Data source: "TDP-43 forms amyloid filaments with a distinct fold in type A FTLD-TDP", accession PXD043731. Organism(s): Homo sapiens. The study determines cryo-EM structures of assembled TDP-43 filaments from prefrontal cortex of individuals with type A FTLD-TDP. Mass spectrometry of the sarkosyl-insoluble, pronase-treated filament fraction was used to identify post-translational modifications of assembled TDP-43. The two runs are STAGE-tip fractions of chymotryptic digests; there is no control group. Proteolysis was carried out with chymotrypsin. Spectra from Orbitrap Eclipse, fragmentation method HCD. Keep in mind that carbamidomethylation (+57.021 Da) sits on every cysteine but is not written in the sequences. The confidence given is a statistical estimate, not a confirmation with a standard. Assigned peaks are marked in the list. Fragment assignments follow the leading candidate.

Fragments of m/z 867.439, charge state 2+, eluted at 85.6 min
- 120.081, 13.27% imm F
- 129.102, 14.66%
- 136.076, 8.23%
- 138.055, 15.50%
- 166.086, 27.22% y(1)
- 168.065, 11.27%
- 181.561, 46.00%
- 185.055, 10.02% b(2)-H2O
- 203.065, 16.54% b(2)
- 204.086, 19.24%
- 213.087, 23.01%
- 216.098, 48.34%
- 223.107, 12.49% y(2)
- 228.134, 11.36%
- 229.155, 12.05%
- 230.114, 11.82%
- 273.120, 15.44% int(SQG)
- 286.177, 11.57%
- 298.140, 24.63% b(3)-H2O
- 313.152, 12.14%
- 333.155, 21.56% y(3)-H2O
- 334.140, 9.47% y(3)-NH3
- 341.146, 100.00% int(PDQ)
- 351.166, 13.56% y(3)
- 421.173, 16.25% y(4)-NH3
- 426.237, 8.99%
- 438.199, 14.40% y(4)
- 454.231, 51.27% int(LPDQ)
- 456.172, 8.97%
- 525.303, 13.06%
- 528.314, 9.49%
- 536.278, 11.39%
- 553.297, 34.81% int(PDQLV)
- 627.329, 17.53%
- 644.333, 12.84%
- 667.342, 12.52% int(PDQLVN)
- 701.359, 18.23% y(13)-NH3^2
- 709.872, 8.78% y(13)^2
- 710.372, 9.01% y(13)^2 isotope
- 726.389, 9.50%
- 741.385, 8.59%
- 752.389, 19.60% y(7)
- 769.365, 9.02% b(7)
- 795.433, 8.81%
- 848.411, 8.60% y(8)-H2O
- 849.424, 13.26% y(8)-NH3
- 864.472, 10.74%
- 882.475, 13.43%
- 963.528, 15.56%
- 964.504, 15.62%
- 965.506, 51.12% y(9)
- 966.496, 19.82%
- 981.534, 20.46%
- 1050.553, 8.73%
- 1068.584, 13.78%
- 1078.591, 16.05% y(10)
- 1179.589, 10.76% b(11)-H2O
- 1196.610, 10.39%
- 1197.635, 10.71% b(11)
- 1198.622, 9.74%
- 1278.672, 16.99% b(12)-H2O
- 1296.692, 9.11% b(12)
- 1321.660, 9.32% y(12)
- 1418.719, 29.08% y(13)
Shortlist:
#1 DSLPDQLVNKSVSQGF [high, 99%]
PTMs: none; Formula: C75H120N20O27; Calculated monoisotopic mass: 1732.8632 Da; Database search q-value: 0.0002; Species: Homo sapiens; Neutral mass: 1732.863 Da; Order taken from the database: D1-S2, D5-Q6, V8-N9, K10-S11